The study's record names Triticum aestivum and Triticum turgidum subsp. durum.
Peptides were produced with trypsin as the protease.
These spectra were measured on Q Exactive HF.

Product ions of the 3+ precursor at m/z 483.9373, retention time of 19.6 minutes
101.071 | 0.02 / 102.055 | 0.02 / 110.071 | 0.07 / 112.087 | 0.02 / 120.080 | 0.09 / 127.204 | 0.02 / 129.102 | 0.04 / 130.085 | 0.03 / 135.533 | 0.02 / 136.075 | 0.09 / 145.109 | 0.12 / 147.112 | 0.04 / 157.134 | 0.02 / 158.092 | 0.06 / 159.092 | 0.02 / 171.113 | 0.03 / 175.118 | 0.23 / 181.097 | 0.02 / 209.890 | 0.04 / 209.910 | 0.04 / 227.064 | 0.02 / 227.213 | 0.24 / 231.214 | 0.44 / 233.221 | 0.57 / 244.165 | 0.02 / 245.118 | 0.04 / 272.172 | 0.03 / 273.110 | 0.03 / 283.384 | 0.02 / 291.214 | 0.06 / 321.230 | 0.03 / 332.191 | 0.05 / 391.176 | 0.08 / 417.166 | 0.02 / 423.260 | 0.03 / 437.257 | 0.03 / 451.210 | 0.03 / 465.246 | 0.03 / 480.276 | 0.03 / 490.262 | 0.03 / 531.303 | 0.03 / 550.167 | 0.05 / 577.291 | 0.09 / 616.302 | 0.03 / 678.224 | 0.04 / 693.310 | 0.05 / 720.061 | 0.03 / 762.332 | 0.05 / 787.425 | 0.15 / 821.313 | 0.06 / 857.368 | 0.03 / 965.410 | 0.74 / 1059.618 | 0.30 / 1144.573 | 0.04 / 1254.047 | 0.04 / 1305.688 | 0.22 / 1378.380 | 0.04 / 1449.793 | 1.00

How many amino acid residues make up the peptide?
10 amino acid residues.

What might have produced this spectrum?
[iTRAQ4plex]-MDK[iTRAQ4plex]PLSVSER (99%)

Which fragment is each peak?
{"y1": 175.118, "y4": 490.262, "y5": 577.291, "y7": 787.425, "b2": 391.176, "b3²⁺": 332.191, "b5²⁺": 437.257, "b7": 1059.618, "y1-NH3": 158.092, "parent": 1449.793, "imm E": 102.055, "imm R-NH3": 112.087, "whole tag": 145.109}

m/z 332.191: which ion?
You are looking at b3²⁺ at m/z 332.191, which corresponds to the first 3 residues (MDK), charge 2+.

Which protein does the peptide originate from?
Protein NBR1 homolog (TRITD_2Bv1G167930, A0A9R1PS97, Triticum turgidum), residues 467 to 476 (shared; other genes: 7).